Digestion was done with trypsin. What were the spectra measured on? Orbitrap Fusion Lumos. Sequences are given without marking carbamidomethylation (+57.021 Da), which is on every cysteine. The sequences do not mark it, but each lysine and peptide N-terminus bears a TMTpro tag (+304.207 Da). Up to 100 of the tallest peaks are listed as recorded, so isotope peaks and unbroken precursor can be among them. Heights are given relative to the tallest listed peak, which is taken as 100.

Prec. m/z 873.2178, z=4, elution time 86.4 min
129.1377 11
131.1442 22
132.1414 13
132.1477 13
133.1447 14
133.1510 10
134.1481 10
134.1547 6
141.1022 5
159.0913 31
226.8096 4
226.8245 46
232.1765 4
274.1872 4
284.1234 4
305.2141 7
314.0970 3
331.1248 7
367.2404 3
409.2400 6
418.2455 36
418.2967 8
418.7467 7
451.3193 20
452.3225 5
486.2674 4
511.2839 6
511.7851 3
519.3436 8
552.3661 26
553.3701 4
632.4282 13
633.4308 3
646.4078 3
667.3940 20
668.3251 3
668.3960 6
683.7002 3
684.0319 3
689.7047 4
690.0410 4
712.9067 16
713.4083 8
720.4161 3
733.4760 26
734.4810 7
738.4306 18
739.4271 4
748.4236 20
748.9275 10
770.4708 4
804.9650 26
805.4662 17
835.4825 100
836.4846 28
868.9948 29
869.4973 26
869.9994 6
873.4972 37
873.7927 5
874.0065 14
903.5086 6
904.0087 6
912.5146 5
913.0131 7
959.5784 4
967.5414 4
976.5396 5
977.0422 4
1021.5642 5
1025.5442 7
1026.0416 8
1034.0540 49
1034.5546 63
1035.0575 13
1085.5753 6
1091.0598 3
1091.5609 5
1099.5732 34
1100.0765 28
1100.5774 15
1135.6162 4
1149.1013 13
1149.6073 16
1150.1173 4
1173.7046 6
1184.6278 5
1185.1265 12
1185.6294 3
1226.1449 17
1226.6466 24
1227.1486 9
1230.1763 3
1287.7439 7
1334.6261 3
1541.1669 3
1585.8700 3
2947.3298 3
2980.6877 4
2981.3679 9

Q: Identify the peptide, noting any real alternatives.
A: LTITPETINHALQSQDMVATWPADTK, confident

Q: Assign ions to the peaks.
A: 451.3193 is y1+, 552.3661 is y2+, 667.3940 is y3+, 738.4306 is y4+, 835.4825 is y5+, 418.2455 is y5++, 1021.5642 is y6+, 511.2839 is y6++, 418.2967 is b1+, 519.3436 is b2+, 632.4282 is b3+, 733.4760 is b4+, 959.5784 is b6+, 1173.7046 is b8+, 1287.7439 is b9+, 712.9067 is b10++, 748.4236 is b11++, 804.9650 is b12++, 868.9948 is b13++, 912.5146 is b14++, 976.5396 is b15++, 1034.0540 is b16++, 1099.5732 is b17++, 1149.1013 is b18++, 1184.6278 is b19++, 720.4161 is y4-H2O+, 409.2400 is y5-H2O++, 903.5086 is b14-H2O++, 967.5414 is b15-H2O++, 1025.5442 is b16-NH3++, 1091.0598 is b17-NH3++, 1226.1449 is b20-H2O++, 284.1234 is internal PAD, 331.1248 is internal SQD, 159.0913 is imm(W), 305.2141 is intact tag, 129.1377 is reporter ion, 131.1442 is reporter ion, 132.1414 is reporter ion, 132.1477 is reporter ion, 133.1447 is reporter ion, 133.1510 is reporter ion, 134.1481 is reporter ion, 134.1547 is reporter ion, 418.7467 is y5++ isotope, 452.3225 is y1+ isotope, 511.7851 is y6++ isotope, 553.3701 is y2+ isotope, 633.4308 is b3+ isotope, 668.3960 is y3+ isotope, 713.4083 is b10++ isotope, 734.4810 is b4+ isotope, 739.4271 is y4+ isotope, 748.9275 is b11++ isotope, 805.4662 is b12++ isotope, 836.4846 is y5+ isotope, 869.4973 is b13++ isotope, 869.9994 is b13++ 2nd isotope, 904.0087 is b14-H2O++ isotope, 913.0131 is b14++ isotope, 977.0422 is b15++ isotope, 1026.0416 is b16-NH3++ isotope, 1034.5546 is b16++ isotope, 1035.0575 is b16++ 2nd isotope, 1091.5609 is b17-NH3++ isotope, 1100.0765 is b17++ isotope, 1100.5774 is b17++ 2nd isotope, 1149.6073 is b18++ isotope, 1150.1173 is b18++ 2nd isotope, 1185.1265 is b19++ isotope, 1185.6294 is b19++ 2nd isotope, 1226.6466 is b20-H2O++ isotope, 1227.1486 is b20-H2O++ 2nd isotope

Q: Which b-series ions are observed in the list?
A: b1, b2, b3, b4, b6, b8, b9, b10, b11, b12, b13, b14, b15, b16, b17, b18 and b19.

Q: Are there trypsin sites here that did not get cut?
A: There are none.

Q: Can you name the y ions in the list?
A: y1, y2, y3, y4, y5 and y6.

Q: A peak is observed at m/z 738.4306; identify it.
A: Assignment for m/z 738.4306: y4+, i.e. the last 4 residues (ADTK), charge 1+.